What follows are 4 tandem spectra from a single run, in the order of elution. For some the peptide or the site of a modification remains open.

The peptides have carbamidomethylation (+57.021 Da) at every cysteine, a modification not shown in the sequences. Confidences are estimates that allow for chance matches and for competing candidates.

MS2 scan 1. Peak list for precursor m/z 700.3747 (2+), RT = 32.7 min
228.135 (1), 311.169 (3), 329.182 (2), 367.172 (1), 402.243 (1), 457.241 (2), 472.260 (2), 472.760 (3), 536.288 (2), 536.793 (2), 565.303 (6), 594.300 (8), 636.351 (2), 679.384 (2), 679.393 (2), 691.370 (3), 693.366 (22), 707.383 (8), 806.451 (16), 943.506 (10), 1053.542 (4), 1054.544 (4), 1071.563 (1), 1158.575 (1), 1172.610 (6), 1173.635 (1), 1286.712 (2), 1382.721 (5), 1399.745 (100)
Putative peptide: GGITQHIGAYQVR
Confidence in the match: 0.99
Runners-up: none found
Mods: none
Calculated mass: 1398.7368 Da
Precursor mass error: -1.4 ppm
From protein: Translation initiation factor IF-2 (infB, Q9AC25)
Protein positions: 538-550
Protein's organism: Caulobacter vibrioides
Termini: one end was not made by the enzyme
Fragment matches:
mz,ion
228.135,b(3)
311.169,b(4)-H2O
329.182,b(4)
367.172,int. TQH
402.243,y(3)
457.241,b(5)
472.260,y(8)++
472.760,y(8)++ isotope
536.288,y(9)++
536.793,y(9)++ isotope
565.303,y(4)
594.300,b(6)
636.351,y(5)
679.384,a(7)
691.370,precursor-H2O++
693.366,y(6)
707.383,b(7)
806.451,y(7)
943.506,y(8)
1054.544,y(9)-NH3
1071.563,y(9)
1172.610,y(10)
1399.745,precursor

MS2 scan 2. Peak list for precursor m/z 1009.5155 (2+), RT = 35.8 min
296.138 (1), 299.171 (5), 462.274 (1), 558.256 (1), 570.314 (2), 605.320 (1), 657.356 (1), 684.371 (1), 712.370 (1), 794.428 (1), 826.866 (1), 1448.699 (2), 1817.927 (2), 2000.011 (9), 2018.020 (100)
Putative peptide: AQVGTISANGDKEVGEMIAK
Confidence in the match: 0.60
Runners-up: none found
Fragment matches:
mz,ion
299.171,b(3)
462.274,y(4)
657.356,b(7)
1448.699,y(14)
2018.020,precursor

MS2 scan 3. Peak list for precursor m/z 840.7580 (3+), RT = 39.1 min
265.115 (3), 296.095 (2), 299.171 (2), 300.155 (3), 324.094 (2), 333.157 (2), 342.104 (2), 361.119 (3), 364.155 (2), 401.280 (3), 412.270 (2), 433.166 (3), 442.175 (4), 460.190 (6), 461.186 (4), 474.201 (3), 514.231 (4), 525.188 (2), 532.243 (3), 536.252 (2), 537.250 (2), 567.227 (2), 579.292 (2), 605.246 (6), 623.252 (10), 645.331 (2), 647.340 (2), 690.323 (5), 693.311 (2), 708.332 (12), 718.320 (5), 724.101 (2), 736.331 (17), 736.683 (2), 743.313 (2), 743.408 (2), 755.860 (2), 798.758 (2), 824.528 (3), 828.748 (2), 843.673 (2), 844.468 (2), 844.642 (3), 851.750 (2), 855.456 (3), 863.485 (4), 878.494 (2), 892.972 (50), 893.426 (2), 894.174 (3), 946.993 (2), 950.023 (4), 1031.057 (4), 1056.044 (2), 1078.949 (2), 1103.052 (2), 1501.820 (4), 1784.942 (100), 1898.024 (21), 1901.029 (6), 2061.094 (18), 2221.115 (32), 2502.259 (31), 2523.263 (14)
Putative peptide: EAVCYIPGEGHNLQEHSVVLIR
Confidence in the match: 0.90
Runners-up: none found
Mods: only the fixed ones
Calculated mass: 2519.2591 Da
Precursor mass error: -2.7 ppm
From protein: Small ribosomal subunit protein uS12 (rpsL, B8H416)
Protein positions: 62-83
Protein's organism: Caulobacter vibrioides
Termini: one end was not made by the enzyme
Fragment matches:
mz,ion
300.155,b(3)
401.280,y(3)
442.175,b(4)-H2O
460.190,b(4)
536.252,int. VCYI
605.246,b(5)-H2O
623.252,b(5)
718.320,b(6)-H2O
736.331,b(6)
892.972,y(16)++
1031.057,y(18)++
1501.820,y(13)
1784.942,y(16)
1898.024,y(17)
2061.094,y(18)
2221.115,y(19)

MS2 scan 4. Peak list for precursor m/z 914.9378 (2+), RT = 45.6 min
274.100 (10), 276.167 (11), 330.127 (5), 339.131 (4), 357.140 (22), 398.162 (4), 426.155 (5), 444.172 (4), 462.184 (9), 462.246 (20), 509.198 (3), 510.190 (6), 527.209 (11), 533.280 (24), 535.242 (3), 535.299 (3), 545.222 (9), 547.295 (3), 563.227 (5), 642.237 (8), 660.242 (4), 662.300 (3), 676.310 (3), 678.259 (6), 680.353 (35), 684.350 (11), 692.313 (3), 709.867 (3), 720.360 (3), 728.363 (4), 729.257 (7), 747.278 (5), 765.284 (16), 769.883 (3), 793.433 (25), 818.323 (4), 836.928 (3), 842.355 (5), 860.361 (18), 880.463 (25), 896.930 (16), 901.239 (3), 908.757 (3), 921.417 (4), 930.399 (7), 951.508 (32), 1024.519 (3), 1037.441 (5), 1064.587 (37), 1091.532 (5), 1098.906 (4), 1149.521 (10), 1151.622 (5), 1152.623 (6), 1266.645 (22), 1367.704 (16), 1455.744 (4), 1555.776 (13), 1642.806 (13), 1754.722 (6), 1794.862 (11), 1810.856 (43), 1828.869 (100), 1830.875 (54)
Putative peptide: GESTSTN(deam)SIASIFAWTR
Confidence in the match: 0.99
Runners-up: none found
Mods: deamidation on N7
Calculated mass: 1827.8639 Da
Precursor mass error: -1.6 ppm
From protein: Isocitrate dehydrogenase [NADP] (CCNA_02607, A0A0H3C9I5)
Protein positions: 320-336
Protein's organism: Caulobacter vibrioides
Fragment matches:
mz,ion
274.100,b(3)
276.167,y(2)
357.140,b(4)-H2O
444.172,b(5)-H2O
462.184,b(5)
462.246,y(3)
533.280,y(4)
545.222,b(6)-H2O
563.227,b(6)
660.242,b(7)-H2O
678.259,b(7)
680.353,y(5)
684.350,y(12)++
747.278,b(8)-H2O
765.284,b(8)
769.883,y(14)-NH3++
793.433,y(6)
860.361,b(9)-H2O
880.463,y(7)
951.508,y(8)
1064.587,y(9)
1149.521,b(12)
1151.622,y(10)
1152.623,y(10) isotope
1266.645,y(11)
1367.704,y(12)
1555.776,y(14)
1642.806,y(15)
1828.869,precursor

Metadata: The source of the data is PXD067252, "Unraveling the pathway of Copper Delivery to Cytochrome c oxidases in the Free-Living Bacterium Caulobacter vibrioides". The sample originates from Caulobacter vibrioides NA1000. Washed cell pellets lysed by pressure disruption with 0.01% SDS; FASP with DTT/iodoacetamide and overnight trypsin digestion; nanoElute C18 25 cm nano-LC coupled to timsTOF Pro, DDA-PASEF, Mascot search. Recorded for this sample: strain: NA1000; material: whole cells. Proteins were digested with trypsin. The spectra were recorded on timsTOF Pro.